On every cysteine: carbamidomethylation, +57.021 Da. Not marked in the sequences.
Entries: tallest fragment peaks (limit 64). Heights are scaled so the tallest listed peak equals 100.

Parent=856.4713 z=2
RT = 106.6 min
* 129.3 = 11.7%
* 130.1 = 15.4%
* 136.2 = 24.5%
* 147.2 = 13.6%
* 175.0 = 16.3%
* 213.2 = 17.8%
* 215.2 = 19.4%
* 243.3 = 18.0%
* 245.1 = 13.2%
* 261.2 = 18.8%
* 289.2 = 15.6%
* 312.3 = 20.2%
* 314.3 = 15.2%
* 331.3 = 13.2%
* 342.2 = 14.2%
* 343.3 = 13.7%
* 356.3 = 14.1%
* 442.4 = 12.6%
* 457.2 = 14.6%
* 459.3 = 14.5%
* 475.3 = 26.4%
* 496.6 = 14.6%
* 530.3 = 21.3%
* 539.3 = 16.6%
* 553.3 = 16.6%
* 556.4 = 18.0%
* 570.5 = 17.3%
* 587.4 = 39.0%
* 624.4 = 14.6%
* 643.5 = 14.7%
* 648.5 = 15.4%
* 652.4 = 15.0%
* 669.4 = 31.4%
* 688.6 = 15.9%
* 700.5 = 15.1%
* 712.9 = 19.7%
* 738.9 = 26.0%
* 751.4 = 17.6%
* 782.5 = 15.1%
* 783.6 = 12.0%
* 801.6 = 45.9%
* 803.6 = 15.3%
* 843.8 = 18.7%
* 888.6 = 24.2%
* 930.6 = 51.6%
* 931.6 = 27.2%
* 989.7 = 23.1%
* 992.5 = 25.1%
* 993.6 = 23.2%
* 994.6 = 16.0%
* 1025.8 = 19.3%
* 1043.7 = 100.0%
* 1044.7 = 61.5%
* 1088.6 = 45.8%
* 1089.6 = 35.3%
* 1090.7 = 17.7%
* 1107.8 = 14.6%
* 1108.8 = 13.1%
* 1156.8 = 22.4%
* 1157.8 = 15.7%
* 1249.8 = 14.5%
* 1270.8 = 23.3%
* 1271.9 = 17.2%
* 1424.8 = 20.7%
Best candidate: VDVQNIIETLGAGLGGR 99%
Modifications: none
Calculated monoisotopic mass: 1710.9264 Da
Share of listed intensity explained: 44%
Order not shown by the fragments: V1-D2, G13-L14, G15-R17
Matched peaks: b2 = 215.2, y3 = 289.2, b3 = 314.3, b4 = 442.4, y5 = 459.3, y6 = 530.3, b5-NH3 = 539.3, b5 = 556.4, y7 = 587.4, b6-NH3 = 652.4, b6 = 669.4, y8 = 700.5, b7 = 782.5, y9 = 801.6, y10 = 930.6, y10 iso1 = 931.6, y11 = 1043.7, y11 iso1 = 1044.7, y12 = 1156.8, y12 iso1 = 1157.8, y13 = 1270.8, y13 iso1 = 1271.9

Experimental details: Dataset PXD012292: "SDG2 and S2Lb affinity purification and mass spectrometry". In terms of species, the sample is from Arabidopsis thaliana. Experimental condition: material: seedlings; time: 10 days old. The peptides result from digestion with trypsin. Mass spectrometer used: Orbitrap Fusion. Fragment m/z values are accurate only to about 0.5.